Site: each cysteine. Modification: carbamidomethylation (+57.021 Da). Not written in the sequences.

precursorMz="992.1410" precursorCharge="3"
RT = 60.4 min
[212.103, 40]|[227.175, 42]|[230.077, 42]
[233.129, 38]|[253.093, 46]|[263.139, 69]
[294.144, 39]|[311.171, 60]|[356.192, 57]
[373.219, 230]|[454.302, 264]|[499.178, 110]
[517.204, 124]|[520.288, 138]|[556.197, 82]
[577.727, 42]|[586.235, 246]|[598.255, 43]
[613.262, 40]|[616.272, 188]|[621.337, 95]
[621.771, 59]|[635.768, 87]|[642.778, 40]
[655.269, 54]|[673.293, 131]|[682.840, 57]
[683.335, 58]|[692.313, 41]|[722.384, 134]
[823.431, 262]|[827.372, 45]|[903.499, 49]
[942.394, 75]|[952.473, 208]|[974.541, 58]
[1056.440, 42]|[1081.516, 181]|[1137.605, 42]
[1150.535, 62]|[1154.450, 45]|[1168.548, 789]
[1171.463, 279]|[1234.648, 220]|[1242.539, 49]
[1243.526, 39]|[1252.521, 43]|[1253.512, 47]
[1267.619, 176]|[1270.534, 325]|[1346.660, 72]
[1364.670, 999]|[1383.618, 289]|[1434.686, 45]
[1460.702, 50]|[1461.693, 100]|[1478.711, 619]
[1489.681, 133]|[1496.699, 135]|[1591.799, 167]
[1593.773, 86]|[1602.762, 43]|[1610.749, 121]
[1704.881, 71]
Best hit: YTHDVGPGDNDVLINPVSEETTTFPTR
Confidence: near certain, 99%
PTMs: none; Formula: C129H196N34O47; Monoisotopic mass: 2973.3992 Da; Precursor mass error: +0.7 ppm; Matched intensity: 82%; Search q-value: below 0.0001; Neutral mass: 2973.401 Da
Peak assignments: 212.103 (int(NP)); 227.175 (int(LI)); 230.077 (int(DN)); 253.093 (int(HD)); 311.171 (y5^2); 356.192 (y3-NH3); 373.219 (y3); 499.178 (int(PGDND)); 517.204 (b4); 520.288 (y4); 577.727 (b11-NH3^2); 586.235 (b11^2); 616.272 (b5); 621.337 (y5); 635.768 (b12^2); 673.293 (b6); 682.840 (y12^2); 692.313 (b13^2); 722.384 (y6); 823.431 (y7); 827.372 (b8); 942.394 (b9); 952.473 (y8); 1056.440 (b10); 1081.516 (y9); 1150.535 (y10-H2O); 1168.548 (y10); 1171.463 (b11); 1242.539 (a12); 1252.521 (b12-H2O); 1253.512 (b12-NH3); 1267.619 (y11); 1270.534 (b12); 1346.660 (y12-H2O); 1364.670 (y12); 1383.618 (b13); 1460.702 (y13-H2O); 1461.693 (y13-NH3); 1478.711 (y13); 1496.699 (b14); 1591.799 (y14); 1610.749 (b15); 1704.881 (y15)

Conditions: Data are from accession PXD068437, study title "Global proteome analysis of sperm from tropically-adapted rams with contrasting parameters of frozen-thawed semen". This sample is of Ovis aries origin. Label-free shotgun proteomics of sperm from tropically adapted hair rams classified as high or low semen freezability based on the loss of post-thaw motility. Each ram contributed two pooled sperm samples, from odd- and even-numbered collection days, each run in technical duplicate. The aim was to find proteins linked to sperm cryotolerance. The sample: strain: hair sheep. Enzyme used for proteolysis: trypsin. The mass spectrometer was Q Exactive Plus.